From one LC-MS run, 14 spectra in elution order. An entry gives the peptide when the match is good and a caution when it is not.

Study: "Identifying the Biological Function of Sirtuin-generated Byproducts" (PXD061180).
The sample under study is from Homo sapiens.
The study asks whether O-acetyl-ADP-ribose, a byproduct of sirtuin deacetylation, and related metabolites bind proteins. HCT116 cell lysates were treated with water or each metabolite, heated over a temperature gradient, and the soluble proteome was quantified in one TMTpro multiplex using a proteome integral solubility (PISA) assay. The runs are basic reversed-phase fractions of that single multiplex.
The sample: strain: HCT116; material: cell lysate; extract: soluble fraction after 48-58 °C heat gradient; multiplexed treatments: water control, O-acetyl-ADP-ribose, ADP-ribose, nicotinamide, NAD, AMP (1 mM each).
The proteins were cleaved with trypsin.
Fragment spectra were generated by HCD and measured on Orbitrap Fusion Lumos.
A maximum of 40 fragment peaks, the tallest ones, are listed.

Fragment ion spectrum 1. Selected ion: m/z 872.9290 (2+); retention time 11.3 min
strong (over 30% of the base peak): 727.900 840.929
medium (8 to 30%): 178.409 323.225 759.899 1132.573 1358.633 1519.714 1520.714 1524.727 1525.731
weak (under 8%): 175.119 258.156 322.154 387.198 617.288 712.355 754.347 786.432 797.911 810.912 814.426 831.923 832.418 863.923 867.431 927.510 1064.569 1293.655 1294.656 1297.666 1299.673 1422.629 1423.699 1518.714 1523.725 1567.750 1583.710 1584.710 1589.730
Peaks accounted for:
175.12	y1
322.15	y2
814.43	b5
927.51	b6
1064.57	b7
1294.66	b9
1423.70	b10
712.36	b10(2+)
258.16	y2-CH4SO
387.20	y3-CH4SO
617.29	y5-CH4SO
754.35	y6-CH4SO
867.43	y7-CH4SO
786.43	a5
840.93	precursor-CH4SO(2+)
863.92	precursor-H2O(2+)
Peptide: (tmtpro)-Q(-nh3)DPSVLHTEEM(ox)R, very low

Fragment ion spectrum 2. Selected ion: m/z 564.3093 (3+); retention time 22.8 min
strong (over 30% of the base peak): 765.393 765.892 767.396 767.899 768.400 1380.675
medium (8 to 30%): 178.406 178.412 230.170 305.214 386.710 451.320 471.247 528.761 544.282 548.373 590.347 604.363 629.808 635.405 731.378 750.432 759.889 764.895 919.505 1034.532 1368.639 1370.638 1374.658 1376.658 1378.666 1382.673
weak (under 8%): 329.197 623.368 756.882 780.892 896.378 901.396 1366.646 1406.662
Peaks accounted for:
451.32	y1
548.37	y2
635.41	y3
386.71	y4(2+)
544.28	y7(2+)
604.36	b3
919.51	b6
305.21	tag ion
Peptide: (tmtpro)-GLEVTDDSPK(tmtpro) with a sodium ion in place of a proton (+21.982 Da) (unlocalised), low

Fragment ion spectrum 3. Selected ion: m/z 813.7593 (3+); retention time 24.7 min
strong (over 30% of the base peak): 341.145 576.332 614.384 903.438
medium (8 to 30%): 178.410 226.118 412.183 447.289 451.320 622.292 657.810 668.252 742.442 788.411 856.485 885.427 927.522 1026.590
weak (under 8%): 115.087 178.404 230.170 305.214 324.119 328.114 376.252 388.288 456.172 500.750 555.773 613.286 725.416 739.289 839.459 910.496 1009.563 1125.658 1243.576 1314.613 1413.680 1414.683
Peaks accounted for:
451.32	y1
614.38	y2
742.44	y3
856.49	y4
927.52	y5
1026.59	y6
1125.66	y7
376.25	b1
447.29	b2
576.33	b3
788.41	b5
903.44	b6
1243.58	b9
1314.61	b10
1413.68	b11
725.42	y3-NH3
839.46	y4-NH3
910.50	y5-NH3
1009.56	y6-NH3
885.43	b6-H2O
226.12	internal PQ
328.11	internal PDD
341.15	internal DPQ
412.18	internal PQDA
456.17	internal DDPQ
668.25	internal PDDPQD
305.21	tag ion
1414.68	b11+i
Peptide: (tmtpro)-AAEPDDPQDAVVANQYK(tmtpro), high
Elemental formula: C94[13C]14H169N23[15N]4O36; Protein: Ubiquitin-conjugating enzyme E2 K (UBE2K, P61086); Residues whose order the peaks leave open: P4-D5, P7-D9

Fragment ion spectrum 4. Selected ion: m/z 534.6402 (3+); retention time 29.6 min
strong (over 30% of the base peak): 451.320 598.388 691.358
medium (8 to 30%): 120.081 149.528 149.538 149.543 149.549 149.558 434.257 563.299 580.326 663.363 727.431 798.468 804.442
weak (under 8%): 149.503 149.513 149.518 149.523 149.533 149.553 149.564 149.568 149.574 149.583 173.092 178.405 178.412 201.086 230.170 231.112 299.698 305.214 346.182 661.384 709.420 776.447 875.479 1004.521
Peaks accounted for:
451.32	y1
598.39	y2
299.70	y2(2+)
727.43	y3
798.47	y4
434.26	b1
563.30	b2
691.36	b3
804.44	b4
875.48	b5
1004.52	b6
709.42	y3-H2O
663.36	a3
776.45	a4
173.09	internal AE-CO
201.09	internal AE
120.08	immonium F
305.21	tag ion
Peptide: (tmtpro)-EEQIAEFK(tmtpro), high
Elemental formula: C60[13C]14H118N12[15N]4O22; Protein: Calmodulin-1 (CALM1, P0DP23); Residues whose order the peaks leave open: none

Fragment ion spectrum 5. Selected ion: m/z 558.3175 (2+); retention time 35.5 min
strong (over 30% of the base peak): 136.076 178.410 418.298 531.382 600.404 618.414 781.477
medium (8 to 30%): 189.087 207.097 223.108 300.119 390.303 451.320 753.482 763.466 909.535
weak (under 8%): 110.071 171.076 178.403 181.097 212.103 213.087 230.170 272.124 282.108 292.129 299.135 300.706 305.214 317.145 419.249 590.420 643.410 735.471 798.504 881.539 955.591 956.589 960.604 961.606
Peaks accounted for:
207.10	y2
418.30	b1
531.38	b2
618.41	b3
781.48	b4
909.54	b5
189.09	y2-H2O
317.15	y3-H2O
600.40	b3-H2O
763.47	b4-H2O
390.30	a1
590.42	a3
753.48	a4
881.54	a5
292.13	internal YQ
136.08	immonium Y
305.21	tag ion
Peptide: (tmtpro)-LLSYQTS, fairly high
Elemental formula: C44[13C]7H83N9[15N]2O16; Protein: D-3-phosphoglycerate dehydrogenase (PHGDH, O43175); Residues whose order the peaks leave open: T6-S7

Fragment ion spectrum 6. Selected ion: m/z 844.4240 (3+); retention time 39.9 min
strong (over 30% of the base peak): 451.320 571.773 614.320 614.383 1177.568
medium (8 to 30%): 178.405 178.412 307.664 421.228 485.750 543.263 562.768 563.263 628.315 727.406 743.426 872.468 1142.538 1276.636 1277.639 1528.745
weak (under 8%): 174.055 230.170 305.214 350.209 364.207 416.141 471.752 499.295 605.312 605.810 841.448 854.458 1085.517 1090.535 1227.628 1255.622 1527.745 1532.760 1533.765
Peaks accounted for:
451.32	y1
614.38	y2
743.43	y3
872.47	y4
1090.54	y5
1177.57	y6
1276.64	y7
499.30	b2
614.32	b3
307.66	b3(2+)
727.41	b4
364.21	b4(2+)
841.45	b5
421.23	b5(2+)
485.75	b6(2+)
1085.52	b7
543.26	b7(2+)
1142.54	b8
571.77	b8(2+)
1255.62	b9
628.32	b9(2+)
854.46	y4-H2O
562.77	b8-H2O(2+)
563.26	b8-NH3(2+)
1227.63	a9
416.14	internal NEDG
305.21	tag ion
1277.64	y7+i
Peptide: (tmtpro)-GHDLNEDGLVSW(diox)EEYK(tmtpro), fairly high
Elemental formula: C99[13C]14H169N23[15N]4O38; Protein: Calumenin (CALU, O43852); Residues whose order the peaks leave open: G1-H2

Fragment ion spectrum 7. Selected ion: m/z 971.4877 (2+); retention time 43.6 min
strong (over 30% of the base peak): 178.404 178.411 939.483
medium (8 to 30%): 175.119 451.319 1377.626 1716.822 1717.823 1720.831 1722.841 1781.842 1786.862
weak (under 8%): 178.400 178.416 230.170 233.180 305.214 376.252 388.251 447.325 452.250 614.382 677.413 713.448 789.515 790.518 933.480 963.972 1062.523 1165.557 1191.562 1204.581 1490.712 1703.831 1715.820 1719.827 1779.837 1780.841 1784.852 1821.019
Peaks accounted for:
175.12	y1
933.48	y8
1062.52	y9
1191.56	y10
1377.63	y12
1490.71	y13
452.25	b1
1204.58	b8-CH4SO
939.48	precursor-CH4SO(2+)
305.21	tag ion
Peptide: (tmtpro)-M(ox)IGEEEC(cam)VLGLTDR, medium

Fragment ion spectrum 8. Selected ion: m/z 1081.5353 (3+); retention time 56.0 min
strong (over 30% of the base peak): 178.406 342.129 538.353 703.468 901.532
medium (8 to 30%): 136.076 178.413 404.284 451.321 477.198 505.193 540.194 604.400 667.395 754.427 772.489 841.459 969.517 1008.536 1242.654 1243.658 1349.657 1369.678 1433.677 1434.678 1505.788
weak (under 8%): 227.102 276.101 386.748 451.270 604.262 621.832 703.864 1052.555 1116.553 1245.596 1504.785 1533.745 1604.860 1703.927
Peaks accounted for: no assignments
Peptide: unknown

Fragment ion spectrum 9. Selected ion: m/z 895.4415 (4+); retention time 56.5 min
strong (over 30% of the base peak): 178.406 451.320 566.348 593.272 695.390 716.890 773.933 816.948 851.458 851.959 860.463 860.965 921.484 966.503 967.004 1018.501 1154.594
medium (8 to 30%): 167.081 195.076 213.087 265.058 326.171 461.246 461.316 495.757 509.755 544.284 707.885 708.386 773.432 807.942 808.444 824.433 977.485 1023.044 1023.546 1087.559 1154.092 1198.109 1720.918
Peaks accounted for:
451.32	y1
566.35	y2
695.39	y3
824.43	y4
921.48	y5
461.25	y5(2+)
593.27	y7(2+)
461.32	b1
716.89	b11(2+)
773.43	b12(2+)
816.95	b13(2+)
860.46	b14(2+)
966.50	b16(2+)
1023.04	b17(2+)
1154.09	b19(2+)
495.76	y6-H3PO4(2+)
1087.56	y7-H3PO4
544.28	y7-H3PO4(2+)
707.89	b11-H2O(2+)
807.94	b13-H2O(2+)
851.46	b14-H2O(2+)
213.09	internal PD
265.06	internal PS(ph)
326.17	internal PDI
708.39	b11-H2O(2+)+i
773.93	b12(2+)+i
808.44	b13-H2O(2+)+i
851.96	b14-H2O(2+)+i
860.97	b14(2+)+i
967.00	b16(2+)+i
1023.55	b17(2+)+i
1154.59	b19(2+)+i
Peptide: (tmtpro)-RPPSQSLTSSSLSSPDIFDSPS(ph)PEEDK(tmtpro), high
Elemental formula: C138[13C]14H243N34[15N]4O58P; Protein: SH3 domain-containing kinase-binding protein 1 (SH3KBP1, Q96B97); Residues whose order the peaks leave open: P2-S11, P15-D16, F18-D19, P21-S22

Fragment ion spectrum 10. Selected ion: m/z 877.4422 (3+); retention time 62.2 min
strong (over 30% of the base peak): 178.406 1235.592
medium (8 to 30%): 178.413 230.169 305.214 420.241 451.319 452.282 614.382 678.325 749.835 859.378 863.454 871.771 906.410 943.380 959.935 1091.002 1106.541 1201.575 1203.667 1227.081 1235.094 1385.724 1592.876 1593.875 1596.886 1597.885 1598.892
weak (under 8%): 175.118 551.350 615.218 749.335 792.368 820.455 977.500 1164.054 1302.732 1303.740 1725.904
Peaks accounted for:
451.32	y1
614.38	y2
1385.72	y9
420.24	b1
678.33	b3
792.37	b4
906.41	b5
871.77	precursor-NH3(3+)
305.21	tag ion
Peptide: (tmtpro)-DEENNPLETEYGLSVYK(tmtpro) plus a sodium ion in place of a proton (+21.982 Da), site not determined, low

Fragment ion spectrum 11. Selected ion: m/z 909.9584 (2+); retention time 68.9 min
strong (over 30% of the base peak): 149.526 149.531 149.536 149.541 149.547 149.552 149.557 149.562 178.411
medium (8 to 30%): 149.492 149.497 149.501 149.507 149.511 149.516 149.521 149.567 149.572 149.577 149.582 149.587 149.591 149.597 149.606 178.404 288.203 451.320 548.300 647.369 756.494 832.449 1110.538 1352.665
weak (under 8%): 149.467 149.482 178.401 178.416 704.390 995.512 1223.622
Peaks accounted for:
548.30	b2
647.37	b3
704.39	b4
832.45	b5
995.51	b6
1110.54	b7
1223.62	b8
1352.67	b9
Peptide: (tmtpro)-NEVGQYDLEVTTF, high
Elemental formula: C75[13C]7H124N16[15N]2O28; Protein: Cullin-5 (CUL5, Q93034); Residues whose order the peaks leave open: N1-E2, V10-F13

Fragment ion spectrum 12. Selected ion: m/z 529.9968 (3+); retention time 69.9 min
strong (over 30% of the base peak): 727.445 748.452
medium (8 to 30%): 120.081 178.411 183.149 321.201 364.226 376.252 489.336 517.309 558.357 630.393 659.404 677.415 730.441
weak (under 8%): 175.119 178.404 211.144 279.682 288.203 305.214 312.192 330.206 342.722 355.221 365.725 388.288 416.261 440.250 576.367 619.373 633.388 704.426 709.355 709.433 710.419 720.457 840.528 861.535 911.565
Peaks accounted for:
175.12	y1
288.20	y2
416.26	y3
517.31	y4
630.39	y5
727.45	y6
364.23	y6(2+)
840.53	y7
911.57	y8
376.25	b1
489.34	b2
576.37	b3
677.42	b4
748.45	b5
861.54	b6
709.43	y6-H2O
710.42	y6-NH3
355.22	y6-H2O(2+)
558.36	b3-H2O
659.40	b4-H2O
730.44	b5-H2O
720.46	a5
183.15	internal LP-CO
211.14	internal LP
312.19	internal PLT
440.25	internal PLTQ
305.21	tag ion
Peptide: (tmtpro)-AISTALPLTQLR, high
Elemental formula: C65[13C]7H127N17[15N]2O20; Protein: Cytoplasmic dynein 1 heavy chain 1 (DYNC1H1, Q14204); Residues whose order the peaks leave open: none

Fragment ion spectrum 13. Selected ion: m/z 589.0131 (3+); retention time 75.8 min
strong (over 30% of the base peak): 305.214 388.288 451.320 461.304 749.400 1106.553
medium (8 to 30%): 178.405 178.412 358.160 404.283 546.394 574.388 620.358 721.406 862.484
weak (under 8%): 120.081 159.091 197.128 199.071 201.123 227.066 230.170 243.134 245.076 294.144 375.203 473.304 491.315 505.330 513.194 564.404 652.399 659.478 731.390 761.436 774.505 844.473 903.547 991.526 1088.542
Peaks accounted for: no assignments
Peptide: unassigned

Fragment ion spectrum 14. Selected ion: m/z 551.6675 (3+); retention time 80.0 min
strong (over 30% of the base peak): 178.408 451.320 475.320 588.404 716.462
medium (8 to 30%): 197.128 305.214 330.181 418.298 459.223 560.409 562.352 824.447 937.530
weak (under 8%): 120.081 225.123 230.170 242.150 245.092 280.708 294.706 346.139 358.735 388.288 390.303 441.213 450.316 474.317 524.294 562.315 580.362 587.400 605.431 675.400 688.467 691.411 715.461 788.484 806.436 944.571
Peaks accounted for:
451.32	y1
562.35	y2
824.45	y4
937.53	y5
418.30	b1
475.32	b2
588.40	b3
716.46	b4
944.57	b6
691.41	y3-H2O
806.44	y4-H2O
524.29	y6-H2O(2+)
390.30	a1
560.41	a3
688.47	a4
242.15	internal IQ
120.08	immonium F
305.21	tag ion
Peptide: (tmtpro)-LGIQLDFE(-h2o)K(tmtpro), low; or (tmtpro)-LGIQLD(-h2o)FEK(tmtpro), very low